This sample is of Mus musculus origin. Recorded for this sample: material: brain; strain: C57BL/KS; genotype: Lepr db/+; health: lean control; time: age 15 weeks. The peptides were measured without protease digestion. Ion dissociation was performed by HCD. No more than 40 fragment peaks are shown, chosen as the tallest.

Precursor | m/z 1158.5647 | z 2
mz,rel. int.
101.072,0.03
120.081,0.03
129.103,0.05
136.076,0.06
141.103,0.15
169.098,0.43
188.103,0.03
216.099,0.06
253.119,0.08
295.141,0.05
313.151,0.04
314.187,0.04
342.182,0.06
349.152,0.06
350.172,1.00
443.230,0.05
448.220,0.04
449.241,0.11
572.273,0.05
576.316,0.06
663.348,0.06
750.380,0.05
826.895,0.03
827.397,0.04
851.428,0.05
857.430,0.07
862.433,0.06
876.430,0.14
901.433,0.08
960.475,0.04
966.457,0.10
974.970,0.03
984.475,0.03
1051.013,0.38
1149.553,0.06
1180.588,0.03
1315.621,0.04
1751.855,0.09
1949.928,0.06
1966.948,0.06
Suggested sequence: QSPPFTETLDTSSKGYQVPAY (90%)
Theoretical neutral mass: 2315.0958 Da; Error: +8.2 ppm; Matched intensity: 75%; Bond coverage: 6 of 20; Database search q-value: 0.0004; Organism: Mus musculus; Observed mass: 2315.115 Da; Residues the ladder does not order: Q1-S2, P4-L9, D10-Q17, A20-Y21
Assignments: [(253.119, "y2"), (350.172, "y3"), (449.241, "y4"), (1315.621, "y12"), (1051.013, "y19++"), (216.099, "b2"), (313.151, "b3"), (1966.948, "b18"), (295.141, "b3-H2O"), (984.475, "b9-NH3"), (1949.928, "b18-NH3"), (974.970, "b18-H2O++"), (101.072, "a1"), (188.103, "a2"), (1149.553, "p-H2O++"), (141.103, "internal PA-CO"), (169.098, "internal PA"), (342.182, "internal PPF"), (349.152, "internal GYQ"), (443.230, "internal PPFT"), (448.220, "internal GYQV"), (572.273, "internal PPFTE"), (120.081, "Imm-F"), (136.076, "Imm-Y")]